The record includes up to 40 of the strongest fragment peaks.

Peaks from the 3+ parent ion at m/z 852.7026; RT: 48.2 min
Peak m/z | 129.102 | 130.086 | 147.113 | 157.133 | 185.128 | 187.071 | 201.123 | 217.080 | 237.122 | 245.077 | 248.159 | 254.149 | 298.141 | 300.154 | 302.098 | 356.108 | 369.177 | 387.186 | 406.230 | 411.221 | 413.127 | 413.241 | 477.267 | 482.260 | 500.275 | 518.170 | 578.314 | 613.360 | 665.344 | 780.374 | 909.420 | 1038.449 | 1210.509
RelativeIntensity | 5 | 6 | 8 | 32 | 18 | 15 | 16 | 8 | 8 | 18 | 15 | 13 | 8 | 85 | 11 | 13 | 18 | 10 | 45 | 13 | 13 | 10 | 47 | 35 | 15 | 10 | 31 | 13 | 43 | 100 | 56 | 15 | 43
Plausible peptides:
1) ALDISLSSGEEDEGDEEDSTAGTTK (very high)
Molecular formula: C101H162N26O51
Calculated mass: 2555.0882 Da
Precursor mass error: -0.9 ppm
Bonds covered: 15 of 24
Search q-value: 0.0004
Protein match: pre-rRNA 2'-O-ribose RNA methyltransferase FTSJ3 (FTSJ3, Q8IY81)
Position in protein: 329-353
Precursor neutral mass: 2555.086 Da
Order not fixed by the main ion series: A1-L2, S7-E13, G14-D15, G22-T23
Fragment annotation:
* 129.102 = y1-H2O
* 130.086 = y1-NH3
* 147.113 = y1
* 157.133 = a2
* 185.128 = b2
* 187.071 = int(GE)
* 201.123 = int(IS)
* 217.080 = int(ED-CO)
* 245.077 = int(ED)
* 248.159 = y2
* 300.154 = b3
* 302.098 = int(DEG)
* 406.230 = y4
* 413.241 = b4
* 477.267 = y5
* 482.260 = b5-H2O
* 500.275 = b5
* 578.314 = y6
* 613.360 = b6
* 665.344 = y7
* 780.374 = y8
* 909.420 = y9
* 1038.449 = y10
* 1210.509 = y12

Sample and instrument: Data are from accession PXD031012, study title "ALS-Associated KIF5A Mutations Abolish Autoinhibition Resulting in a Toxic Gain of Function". Species sampled: Homo sapiens. Experimental condition: strain: SK-N-AS; material: cell lysate; genotype: V5-KIF5A wild type; treatment: anti-V5 immunoprecipitation; time: 24 h after transfection; extract: V5 immunoprecipitate eluate; method: nanoLC C18, positive mode, DDA, Q Exactive. Digested with trypsin.